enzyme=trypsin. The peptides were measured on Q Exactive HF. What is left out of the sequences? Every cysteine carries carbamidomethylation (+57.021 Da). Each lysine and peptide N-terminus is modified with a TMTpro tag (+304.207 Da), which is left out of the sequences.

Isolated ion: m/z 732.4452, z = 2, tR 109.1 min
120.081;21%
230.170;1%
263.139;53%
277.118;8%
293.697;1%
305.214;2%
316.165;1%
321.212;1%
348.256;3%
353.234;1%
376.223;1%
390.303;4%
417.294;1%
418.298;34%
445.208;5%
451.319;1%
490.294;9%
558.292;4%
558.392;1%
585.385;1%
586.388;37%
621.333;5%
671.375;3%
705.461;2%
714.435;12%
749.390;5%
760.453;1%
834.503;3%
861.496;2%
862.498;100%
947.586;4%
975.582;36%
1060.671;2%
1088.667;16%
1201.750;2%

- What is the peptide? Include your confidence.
  LPAFELLIPF
Posterior probability: 0.99

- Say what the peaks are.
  [(263.139, "y2"), (376.223, "y3"), (418.298, "b1"), (586.388, "b3"), (862.498, "b5"), (975.582, "b6"), (1088.667, "b7"), (1201.750, "b8"), (390.303, "a1"), (558.392, "a3"), (834.503, "a5"), (947.586, "a6"), (1060.671, "a7"), (277.118, "internal-FE"), (316.165, "internal-PAF"), (445.208, "internal-PAFE"), (558.292, "internal-PAFEL"), (671.375, "internal-PAFELL"), (120.081, "imm(F)"), (305.214, "cleaved tag")]

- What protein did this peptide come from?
  NLR family member X1 (Nlrx1, Q5FVQ8), residues 186 to 195.

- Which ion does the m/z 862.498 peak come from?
  m/z: 862.498 | Ion: b5 | Description: the first 5 residues (LPAFE), charge 1+

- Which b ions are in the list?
  b1, b3, b5, b6, b7 and b8.

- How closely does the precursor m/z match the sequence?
  theoretical_mz=732.4453; error=-0.1 ppm.